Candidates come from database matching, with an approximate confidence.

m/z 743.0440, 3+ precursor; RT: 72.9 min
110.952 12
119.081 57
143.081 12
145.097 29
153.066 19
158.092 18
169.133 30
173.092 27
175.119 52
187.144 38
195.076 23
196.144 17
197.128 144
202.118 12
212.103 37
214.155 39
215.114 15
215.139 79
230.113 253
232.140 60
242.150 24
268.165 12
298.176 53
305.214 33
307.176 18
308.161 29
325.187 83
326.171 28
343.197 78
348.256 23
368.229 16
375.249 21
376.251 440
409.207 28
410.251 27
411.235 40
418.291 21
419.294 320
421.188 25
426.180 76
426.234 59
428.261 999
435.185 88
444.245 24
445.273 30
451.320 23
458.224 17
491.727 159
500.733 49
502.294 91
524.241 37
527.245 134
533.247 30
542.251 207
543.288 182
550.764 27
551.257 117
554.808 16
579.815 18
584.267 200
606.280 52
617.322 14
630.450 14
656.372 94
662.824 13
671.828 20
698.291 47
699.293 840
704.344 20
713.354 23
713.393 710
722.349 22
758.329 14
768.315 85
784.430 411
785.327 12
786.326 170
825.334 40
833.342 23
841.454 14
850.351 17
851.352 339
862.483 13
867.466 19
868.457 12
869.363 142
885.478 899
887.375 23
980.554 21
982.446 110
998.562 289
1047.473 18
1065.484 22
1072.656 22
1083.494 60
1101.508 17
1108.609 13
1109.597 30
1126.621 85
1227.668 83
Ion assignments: 145.10: internal TA-CO | 158.09: y_1-NH3 | 169.13: internal PV-CO | 173.09: internal TA | 175.12: y_1 | 187.14: internal TL-CO | 197.13: internal PV | 202.12: internal TQ-CO | 212.10: internal TQ-H2O | 214.16: internal QI-CO | 215.11: y_2-NH3 | 215.14: internal TL | 230.11: internal TQ | 232.14: y_2 | 242.15: internal QI | 305.21: intact tag | 325.19: internal LTQ-H2O | 326.17: internal LDP | 343.20: internal LTQ | 348.26: a_1 | 376.25: b_1 | 410.25: y_4-H2O | 411.24: y_4-NH3 | 428.26: y_4 | 444.25: internal TLTQ | 527.25: b_2 | 543.29: y_5 | 554.81: y_11-H2O^2+ | 584.27: b_3 | 656.37: y_6 | 699.29: b_4 | 713.39: y_7 | 758.33: a_5 | 768.32: b_5-H2O | 784.43: y_8 | 786.33: b_5 | 867.47: y_9-H2O | 868.46: y_9-NH3 | 869.36: b_6-H2O | 885.48: y_9 | 887.38: b_6 | 980.55: y_10-H2O | 982.45: b_7-H2O | 998.56: y_10 | 1083.49: b_8-H2O | 1101.51: b_8 | 1108.61: y_11-H2O | 1109.60: y_11-NH3 | 1126.62: y_11 | 1227.67: y_12
Assignment: (tmtpro)-AC(triox)GDSTLTQITAGLDPVGR (prob. 0.90)
Modified residues: a TMTpro tag on the N-terminus and trioxidation on C2
Monoisotopic mass: 2226.1123 Da
Precursor error: -0.9 ppm
Matched intensity: 75%
Bonds covered: 17 of 18
Protein match: Guanine nucleotide-binding protein G(I)/G(S)/G(T) subunit beta-2 (Gnb2, P62880)
Taxon: Mus musculus
Order not shown by the fragments: P16-V17

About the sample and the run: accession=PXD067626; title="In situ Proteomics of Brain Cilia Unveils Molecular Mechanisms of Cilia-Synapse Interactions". The sample was prepared from Mus musculus. Protease used: trypsin. Note that fragmentation was by HCD.